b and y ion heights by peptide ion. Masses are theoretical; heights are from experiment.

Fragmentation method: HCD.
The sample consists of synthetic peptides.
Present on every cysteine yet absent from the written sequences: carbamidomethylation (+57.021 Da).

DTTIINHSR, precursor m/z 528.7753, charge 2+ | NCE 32
175.1190	6	y1
217.0819	9	b2
257.1300	1	y4(2+)
262.1510	8	y2
313.6721	4	y5(2+)
318.1296	11	b3
370.2141	8	y6(2+)
399.2099	11	y3
420.7379	11	y7(2+)
431.2137	4	b4
471.2618	3	y8(2+)
513.2528	51	y4
626.3369	100	y5
739.4210	37	y6
840.4686	35	y7

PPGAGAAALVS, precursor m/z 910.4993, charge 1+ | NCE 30
195.1128	2	b2
205.1183	2	y2
252.1343	7	b3
323.1714	27	b4
380.1928	13	b5
451.2299	37	b6
522.2671	51	b7
593.3042	72	b8
706.3882	100	b9
716.3937	4	y9
805.4567	69	b10
813.4465	26	y10

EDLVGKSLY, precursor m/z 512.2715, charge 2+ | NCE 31
182.0812	47	y1
245.0768	49	b2
295.1652	3	y2
333.6947	4	y6(2+)
358.1609	25	b3
382.1973	4	y3
390.2367	2	y7(2+)
457.2293	3	b4
510.2922	6	y4
567.3137	100	y5
642.3457	1	b6
666.3821	40	y6
729.3777	4	b7
779.4662	11	y7
842.4618	3	b8
894.4931	3	y8

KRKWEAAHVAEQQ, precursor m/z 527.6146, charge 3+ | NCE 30
147.0764	56	y1
275.1350	4	y2
285.2033	1	b2
300.1924	1	b4(2+)
364.7137	5	b5(2+)
400.2323	2	b6(2+)
413.2983	1	b3
435.7509	3	b7(2+)
504.2803	49	b8(2+)
553.8145	59	b9(2+)
589.3331	65	b10(2+)
653.8544	100	b11(2+)
717.8837	91	b12(2+)
728.4202	1	b5
870.4944	3	b7
1007.5533	3	b8
1106.6218	1	b9

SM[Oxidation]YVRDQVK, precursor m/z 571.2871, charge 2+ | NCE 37
147.1128	79	y1
235.0747	47	b2
246.1812	20	y2
374.2398	9	y3
384.6709	2	b6(2+)
398.1380	11	b3
448.7002	4	b7(2+)
454.2534	22	y7(2+)
489.2667	11	y4
527.7711	3	y8(2+)
645.3679	23	y5
653.3076	3	b5
744.4363	41	y6
768.3345	27	b6
896.3931	48	b7
907.4996	100	y7
995.4615	6	b8

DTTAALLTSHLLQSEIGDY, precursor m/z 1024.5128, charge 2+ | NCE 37
182.0812	100	y1
217.0819	86	b2
297.1081	56	y2
318.1296	17	b3
354.1296	24	y3
389.1667	43	b4
460.2038	87	b5
467.2137	26	y4
573.2878	58	b6
686.3719	32	b7
787.4196	12	b8
1011.5106	37	b10
1124.5946	64	b11
1237.6787	49	b12
1365.7373	14	b13

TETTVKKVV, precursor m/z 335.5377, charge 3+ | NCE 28
118.0863	76	y1
173.1284	20	y3(2+)
217.1547	27	y2
231.0975	61	b2
286.7101	16	y5(2+)
332.1452	7	b3
337.2340	52	y6(2+)
345.2496	51	y3
387.7578	100	y7(2+)
452.2791	52	y8(2+)
473.3446	99	y4
572.4130	51	y5
673.4607	34	y6

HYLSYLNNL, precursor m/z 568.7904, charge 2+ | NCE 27
132.1019	27	y1
246.1448	20	y2
301.1295	17	b2
360.1878	5	y3
389.2001	12	b6(2+)
414.2136	15	b3
446.2216	12	b7(2+)
501.2456	18	b4
503.2431	12	b8(2+)
664.3090	100	b5
777.3930	83	b6
891.4359	74	b7
1005.4789	26	b8

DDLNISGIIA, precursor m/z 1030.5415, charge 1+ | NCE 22
344.1452	2	b3
458.1881	17	b4
460.2766	4	y5
571.2722	30	b5
573.3607	4	y6
658.3043	13	b6
715.3257	24	b7
828.4098	100	b8
941.4938	55	b9